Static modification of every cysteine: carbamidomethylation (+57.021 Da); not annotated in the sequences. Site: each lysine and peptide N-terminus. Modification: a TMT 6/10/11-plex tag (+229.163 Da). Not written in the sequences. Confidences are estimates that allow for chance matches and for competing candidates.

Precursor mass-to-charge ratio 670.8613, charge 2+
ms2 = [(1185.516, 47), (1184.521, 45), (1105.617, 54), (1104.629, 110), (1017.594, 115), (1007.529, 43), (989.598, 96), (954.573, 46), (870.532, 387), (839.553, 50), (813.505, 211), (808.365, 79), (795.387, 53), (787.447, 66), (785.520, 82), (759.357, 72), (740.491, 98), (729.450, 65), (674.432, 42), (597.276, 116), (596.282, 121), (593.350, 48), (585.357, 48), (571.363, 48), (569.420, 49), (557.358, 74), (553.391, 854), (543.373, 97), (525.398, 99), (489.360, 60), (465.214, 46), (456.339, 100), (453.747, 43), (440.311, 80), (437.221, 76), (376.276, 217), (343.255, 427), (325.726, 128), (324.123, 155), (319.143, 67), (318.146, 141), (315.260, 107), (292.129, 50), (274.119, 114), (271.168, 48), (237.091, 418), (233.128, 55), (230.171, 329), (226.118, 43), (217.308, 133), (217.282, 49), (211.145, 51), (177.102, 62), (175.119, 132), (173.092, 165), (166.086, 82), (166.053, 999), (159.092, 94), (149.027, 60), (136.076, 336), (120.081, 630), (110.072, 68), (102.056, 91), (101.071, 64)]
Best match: LPLPYGFSAM(ox) [confident, 99%]
PTMs: oxidation on M10
Backbone bonds with an ion: 8 of 9
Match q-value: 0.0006
Species: Rattus norvegicus
Cleavage: one end was not made by the enzyme
Residues whose order the peaks leave open: P4-Y5
Matched peaks:
mz,ion
166.053,y1 +M(ox)
237.091,y2 +A
324.123,y3 +S
343.255,b1 +L
440.311,b2 +P
553.391,b3 +L
813.505,b5 +PY
870.532,b6 +G
1017.594,b7 +F
1104.629,b8 +S
102.056,y1-64
173.092,y2-64
315.260,a1
525.398,a3
989.598,a7
211.145,internal-PL
274.119,internal-GFS-18
292.129,internal-GFS
318.146,internal-PYG
465.214,internal-PYGF
120.081,F immonium
136.076,Y immonium
230.171,whole tag

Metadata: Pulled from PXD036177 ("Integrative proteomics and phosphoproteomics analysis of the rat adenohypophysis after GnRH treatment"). Taxon: Rattus norvegicus. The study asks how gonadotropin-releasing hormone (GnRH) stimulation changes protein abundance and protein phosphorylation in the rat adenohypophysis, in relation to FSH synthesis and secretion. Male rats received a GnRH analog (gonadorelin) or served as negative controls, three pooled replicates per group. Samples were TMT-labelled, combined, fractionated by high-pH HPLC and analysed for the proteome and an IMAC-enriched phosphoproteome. Enzymatic digestion was performed using trypsin. Recorded with HCD fragmentation (instrument: Q Exactive HF).